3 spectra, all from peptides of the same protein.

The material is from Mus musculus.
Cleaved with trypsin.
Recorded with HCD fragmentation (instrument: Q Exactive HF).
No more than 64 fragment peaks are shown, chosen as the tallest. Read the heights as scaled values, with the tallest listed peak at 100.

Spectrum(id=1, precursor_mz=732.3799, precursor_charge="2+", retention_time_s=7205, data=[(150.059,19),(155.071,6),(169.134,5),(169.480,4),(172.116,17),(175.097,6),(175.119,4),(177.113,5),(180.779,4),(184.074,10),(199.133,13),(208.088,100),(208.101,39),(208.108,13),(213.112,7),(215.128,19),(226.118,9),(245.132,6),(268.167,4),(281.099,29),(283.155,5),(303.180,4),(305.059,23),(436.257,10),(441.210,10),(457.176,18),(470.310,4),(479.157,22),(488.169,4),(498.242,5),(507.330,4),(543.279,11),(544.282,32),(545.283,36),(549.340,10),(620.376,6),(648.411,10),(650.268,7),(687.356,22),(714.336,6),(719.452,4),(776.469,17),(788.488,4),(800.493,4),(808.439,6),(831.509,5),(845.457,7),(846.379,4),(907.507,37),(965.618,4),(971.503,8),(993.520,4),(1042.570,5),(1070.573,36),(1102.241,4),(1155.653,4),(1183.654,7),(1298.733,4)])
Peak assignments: 907.507 b9, 1070.573 b10, 281.099 y2, 150.059 y1, 776.469 b8, 549.340 internal PQPLI, 436.257 internal PQPL, 648.411 b6, 1183.654 b11, 620.376 internal PQPLIA, 169.134 a2, 719.452 b7
Top candidate: VPQPLIAGMYLMM
Match probability: 99%

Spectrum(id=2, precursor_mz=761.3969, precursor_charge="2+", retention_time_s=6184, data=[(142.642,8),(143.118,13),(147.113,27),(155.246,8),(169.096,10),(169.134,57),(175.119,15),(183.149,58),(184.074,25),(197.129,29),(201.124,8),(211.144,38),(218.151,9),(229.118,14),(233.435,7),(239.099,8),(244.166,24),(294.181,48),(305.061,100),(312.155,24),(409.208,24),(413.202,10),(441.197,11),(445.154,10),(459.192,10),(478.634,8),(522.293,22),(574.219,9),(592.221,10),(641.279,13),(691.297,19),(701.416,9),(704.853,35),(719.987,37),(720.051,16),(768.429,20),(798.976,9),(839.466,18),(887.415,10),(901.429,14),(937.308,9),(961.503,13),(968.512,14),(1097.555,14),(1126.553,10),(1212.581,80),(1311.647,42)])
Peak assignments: 1212.581 y10, 183.149 a2, 169.134 internal PV-CO, 294.181 y2, 1311.647 y11, 211.144 b2, 704.853 y12++, 197.129 internal PV, 147.113 y1, 409.208 y3, 312.155 internal PVD, 522.293 y4, 768.429 y6, 839.466 y7, 229.118 internal ID, 901.429 b8, 1097.555 y9, 968.512 y8, 641.279 internal PVDEEA, 441.197 internal PVDE, 445.154 internal DEEA, 201.124 internal ID-CO
Top candidate: LPVDEEAFVIDFK
Match probability: 99%

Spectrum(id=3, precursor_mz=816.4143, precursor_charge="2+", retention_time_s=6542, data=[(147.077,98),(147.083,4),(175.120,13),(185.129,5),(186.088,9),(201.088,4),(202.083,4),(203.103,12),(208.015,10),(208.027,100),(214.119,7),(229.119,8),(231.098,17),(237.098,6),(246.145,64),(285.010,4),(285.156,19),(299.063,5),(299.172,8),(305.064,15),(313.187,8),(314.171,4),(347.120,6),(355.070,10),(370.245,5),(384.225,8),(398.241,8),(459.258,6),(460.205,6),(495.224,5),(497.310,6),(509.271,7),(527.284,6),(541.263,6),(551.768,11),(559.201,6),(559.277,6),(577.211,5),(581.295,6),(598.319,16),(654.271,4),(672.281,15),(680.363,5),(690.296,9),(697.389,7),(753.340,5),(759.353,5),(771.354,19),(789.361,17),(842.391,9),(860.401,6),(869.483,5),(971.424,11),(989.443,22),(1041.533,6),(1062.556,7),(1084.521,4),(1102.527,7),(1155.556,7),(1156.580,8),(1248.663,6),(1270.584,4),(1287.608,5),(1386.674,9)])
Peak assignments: 147.077 y1, 246.145 y2, 989.443 b10, 285.156 internal ANV, 771.354 b8-H2O, 789.361 b8, 231.098 b2, 672.281 b7-H2O, 203.103 a2, 971.424 b10-H2O, 690.296 b7, 186.088 internal AN, 842.391 b9-H2O, 1386.674 b14, 313.187 internal NVV, 229.119 y2-NH3, 398.241 internal IANV, 384.225 internal ANVV, 299.172 internal IAN, 214.119 internal NV, 1155.556 b12-H2O, 1102.527 b11, 860.401 b9, 347.120 internal SGSD, 459.258 y4, 559.201 b6-H2O, 185.129 internal IA, 1287.608 b13, 577.211 b6, 314.171 internal AEI, 1270.584 b13-NH3, 1084.521 b11-H2O, 201.088 internal AE
Top candidate: TESGSDLVAEIANVVQ
Match probability: 99%

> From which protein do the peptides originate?
Peptidyl-glycine alpha-amidating monooxygenase (Pam, P97467).

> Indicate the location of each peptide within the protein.
LPVDEEAFVIDFK (85-97), VPQPLIAGMYLMM (195-207), TESGSDLVAEIANVVQ (420-435).

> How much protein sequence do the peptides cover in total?
Sequence coverage is 4% (42 of 979 residues).